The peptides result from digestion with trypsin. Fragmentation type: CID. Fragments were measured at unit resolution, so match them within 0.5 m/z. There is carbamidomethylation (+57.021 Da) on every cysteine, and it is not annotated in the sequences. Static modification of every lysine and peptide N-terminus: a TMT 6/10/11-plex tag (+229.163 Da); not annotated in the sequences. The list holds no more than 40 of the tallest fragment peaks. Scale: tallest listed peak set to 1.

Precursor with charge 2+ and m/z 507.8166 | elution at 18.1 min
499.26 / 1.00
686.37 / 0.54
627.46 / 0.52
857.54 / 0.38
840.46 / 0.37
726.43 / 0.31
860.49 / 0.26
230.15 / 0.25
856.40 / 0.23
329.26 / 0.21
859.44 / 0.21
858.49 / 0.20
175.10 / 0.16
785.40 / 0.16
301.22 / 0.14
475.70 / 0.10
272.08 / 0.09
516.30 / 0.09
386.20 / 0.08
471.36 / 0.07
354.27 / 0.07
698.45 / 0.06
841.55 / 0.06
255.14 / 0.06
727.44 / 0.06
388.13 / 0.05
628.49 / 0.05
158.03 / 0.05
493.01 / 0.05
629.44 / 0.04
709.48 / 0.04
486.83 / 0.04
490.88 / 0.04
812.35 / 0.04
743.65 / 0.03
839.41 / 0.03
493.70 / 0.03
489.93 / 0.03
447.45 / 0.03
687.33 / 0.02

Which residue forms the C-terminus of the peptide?
Arginine [R].

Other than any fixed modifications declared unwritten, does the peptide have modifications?
The answer is no.

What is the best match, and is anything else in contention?
VGLQVNR 99%

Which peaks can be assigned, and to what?
y1-NH3+ 158.03 | y1+ 175.10 | y2-NH3+ 272.08 | a1+ 301.22 | b1+ 329.26 | b2+ 386.20 | y3+ 388.13 | a3+ 471.36 | y4+ 516.30 | b4+ 627.46 | b4+ isotope 628.49 | y6+ 686.37 | y6+ isotope 687.33 | a5+ 698.45 | b5-NH3+ 709.48 | b5+ 726.43 | b5+ isotope 727.44 | b6+ 840.46 | b6+ isotope 841.55

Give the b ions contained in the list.
b1, b2, b4, b5 and b6.